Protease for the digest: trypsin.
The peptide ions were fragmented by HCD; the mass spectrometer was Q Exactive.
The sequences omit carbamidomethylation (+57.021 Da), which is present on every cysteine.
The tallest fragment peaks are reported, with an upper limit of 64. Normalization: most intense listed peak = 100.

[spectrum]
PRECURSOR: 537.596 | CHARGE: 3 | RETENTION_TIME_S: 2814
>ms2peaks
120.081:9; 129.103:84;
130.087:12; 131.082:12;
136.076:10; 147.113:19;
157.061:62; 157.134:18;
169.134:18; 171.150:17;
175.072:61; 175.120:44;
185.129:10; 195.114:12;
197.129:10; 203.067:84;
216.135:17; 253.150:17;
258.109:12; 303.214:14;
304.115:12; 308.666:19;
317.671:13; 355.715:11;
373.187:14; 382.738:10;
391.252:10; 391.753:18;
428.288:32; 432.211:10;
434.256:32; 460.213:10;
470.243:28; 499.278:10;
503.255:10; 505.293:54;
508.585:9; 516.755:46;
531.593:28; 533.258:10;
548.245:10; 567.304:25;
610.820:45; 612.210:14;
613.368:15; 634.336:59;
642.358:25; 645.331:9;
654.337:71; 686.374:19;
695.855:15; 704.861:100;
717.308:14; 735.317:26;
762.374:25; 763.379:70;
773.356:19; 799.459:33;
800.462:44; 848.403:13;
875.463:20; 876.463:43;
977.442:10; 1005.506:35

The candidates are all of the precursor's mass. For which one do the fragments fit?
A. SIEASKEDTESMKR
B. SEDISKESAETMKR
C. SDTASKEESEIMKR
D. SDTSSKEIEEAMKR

It is D, SDTSSKEIEEAMKR.

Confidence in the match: 0.99
Peak assignments: 175.072 = a2+, 175.120 = y1+, 203.067 = b2+, 216.135 = internal SK, 253.150 = y4++, 303.214 = y2+, 304.115 = b3+, 308.666 = y5-H2O++, 317.671 = y5++, 373.187 = y6-H2O++, 432.211 = internal SSKE, 434.256 = y3+, 470.243 = y12+++, 503.255 = y8++, 505.293 = y4+, 508.585 = y13+++, 531.593 = prec-H2O+++, 567.304 = y9++, 610.820 = y10++, 634.336 = y5+, 645.331 = y11-H2O++, 654.337 = y11++, 695.855 = y12-H2O++, 704.861 = y12++, 717.308 = b7-H2O+, 735.317 = b7+, 762.374 = y13++, 763.379 = y6+, 848.403 = b8+, 876.463 = y7+, 977.442 = b9+, 1005.506 = y8+